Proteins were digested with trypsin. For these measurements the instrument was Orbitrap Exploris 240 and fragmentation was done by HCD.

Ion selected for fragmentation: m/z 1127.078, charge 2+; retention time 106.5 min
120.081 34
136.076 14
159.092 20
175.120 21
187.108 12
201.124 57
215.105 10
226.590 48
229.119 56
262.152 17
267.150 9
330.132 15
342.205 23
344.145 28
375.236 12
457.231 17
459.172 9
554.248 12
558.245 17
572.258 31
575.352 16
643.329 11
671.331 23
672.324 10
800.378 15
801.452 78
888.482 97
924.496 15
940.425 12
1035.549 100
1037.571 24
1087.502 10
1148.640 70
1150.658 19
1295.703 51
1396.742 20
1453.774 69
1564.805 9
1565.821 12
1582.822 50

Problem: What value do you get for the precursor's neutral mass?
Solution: The calculation (m/z − 1.00728) × 2 returns 2252.141 Da.

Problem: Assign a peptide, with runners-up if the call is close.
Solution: DLLDDVEGTFLFSPESLLSR - almost certain, 99%

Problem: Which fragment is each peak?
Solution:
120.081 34 imm F
136.076 14 ?
159.092 20 ?
175.120 21 y1
187.108 12 int DV-28
201.124 57 a2
215.105 10 int DV
226.590 48 ?
229.119 56 b2
262.152 17 y2
267.150 9 ?
330.132 15 int DDV
342.205 23 b3
344.145 28 int LDD
375.236 12 y3
457.231 17 b4
459.172 9 int DDVE
554.248 12 b5-18
558.245 17 ?
572.258 31 b5
575.352 16 y5
643.329 11 a6
671.331 23 b6
672.324 10 ?
800.378 15 b7
801.452 78 y7
888.482 97 y8
924.496 15 ?
940.425 12 b9-18
1035.549 100 y9
1037.571 24 ?
1087.502 10 b10-18
1148.640 70 y10
1150.658 19 ?
1295.703 51 y11
1396.742 20 y12
1453.774 69 y13
1564.805 9 y14-18
1565.821 12 y14-18 M+1
1582.822 50 y14